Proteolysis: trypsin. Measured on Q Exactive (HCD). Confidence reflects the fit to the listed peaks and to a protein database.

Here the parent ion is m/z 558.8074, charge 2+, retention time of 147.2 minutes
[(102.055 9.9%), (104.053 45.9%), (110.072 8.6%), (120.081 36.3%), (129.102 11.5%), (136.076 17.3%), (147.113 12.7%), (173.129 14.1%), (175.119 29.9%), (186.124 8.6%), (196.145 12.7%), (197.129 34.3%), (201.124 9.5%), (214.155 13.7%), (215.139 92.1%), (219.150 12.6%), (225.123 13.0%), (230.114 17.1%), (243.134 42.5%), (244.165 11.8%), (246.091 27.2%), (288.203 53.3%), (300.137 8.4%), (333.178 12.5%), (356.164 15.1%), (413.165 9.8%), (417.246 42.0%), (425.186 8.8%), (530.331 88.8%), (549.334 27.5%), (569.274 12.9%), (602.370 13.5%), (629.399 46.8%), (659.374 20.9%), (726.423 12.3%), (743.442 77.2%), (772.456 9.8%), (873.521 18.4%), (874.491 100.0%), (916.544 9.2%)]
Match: ELMNVLELR [0.99]
Formula: C48H85N13O15S; Calculated monoisotopic mass: 1115.6009 Da; Mass error: -0.6 ppm; Explained intensity: 65%; Backbone bonds with an ion: 7 of 8; Termini: one end was not made by the enzyme; Order not fixed by the main ion series: E1-L2
Explained peaks: y1 = 175.119; y2 = 288.203; y3 = 417.246; y4 = 530.331; y5 = 629.399; y6 = 743.442; y7 = 874.491; b2 = 243.134; b2-H2O = 225.123; b3-H2O = 356.164; b5-H2O = 569.274; a1 = 102.055; a2 = 215.139; int MN = 246.091; immonium M = 104.053